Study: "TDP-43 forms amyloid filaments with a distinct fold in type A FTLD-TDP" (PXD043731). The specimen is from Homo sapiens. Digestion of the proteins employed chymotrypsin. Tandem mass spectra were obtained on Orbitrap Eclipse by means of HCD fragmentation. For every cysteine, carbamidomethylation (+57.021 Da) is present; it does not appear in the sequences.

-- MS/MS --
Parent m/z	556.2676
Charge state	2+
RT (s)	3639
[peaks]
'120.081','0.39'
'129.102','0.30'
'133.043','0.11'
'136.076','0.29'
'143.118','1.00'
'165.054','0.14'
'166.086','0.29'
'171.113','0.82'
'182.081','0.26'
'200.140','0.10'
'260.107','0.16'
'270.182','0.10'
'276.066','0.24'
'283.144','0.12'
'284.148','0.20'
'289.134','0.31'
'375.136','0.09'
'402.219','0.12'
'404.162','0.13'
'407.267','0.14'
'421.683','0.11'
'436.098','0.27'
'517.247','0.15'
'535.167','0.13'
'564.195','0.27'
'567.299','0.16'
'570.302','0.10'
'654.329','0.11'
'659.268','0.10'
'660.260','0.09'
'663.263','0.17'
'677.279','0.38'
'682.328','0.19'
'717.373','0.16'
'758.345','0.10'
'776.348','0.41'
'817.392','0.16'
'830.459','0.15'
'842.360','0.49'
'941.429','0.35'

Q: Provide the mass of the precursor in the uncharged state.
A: 1110.521 Da, found by subtracting 1.00728 from the m/z and multiplying the difference by 2.

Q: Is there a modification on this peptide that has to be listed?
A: No reportable modification.

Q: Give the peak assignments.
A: 166.09 -> y1; 407.27 -> y3; 567.30 -> y4; 284.15 -> y4(2+); 682.33 -> y5; 842.36 -> y6; 421.68 -> y6(2+); 941.43 -> y7; 171.11 -> b2; 270.18 -> b3; 143.12 -> a2; 260.11 -> int VC; 276.07 -> int CD; 289.13 -> int CK; 375.14 -> int VCD; 402.22 -> int CKL; 404.16 -> int DCK; 436.10 -> int CDC; 517.25 -> int DCKL; 535.17 -> int VCDC; 564.20 -> int CDCK; 120.08 -> Imm-F; 133.04 -> Imm-C(cam)

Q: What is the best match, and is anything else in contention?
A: AVVCDCKLF
Estimated confidence: confident
Other contenders: none found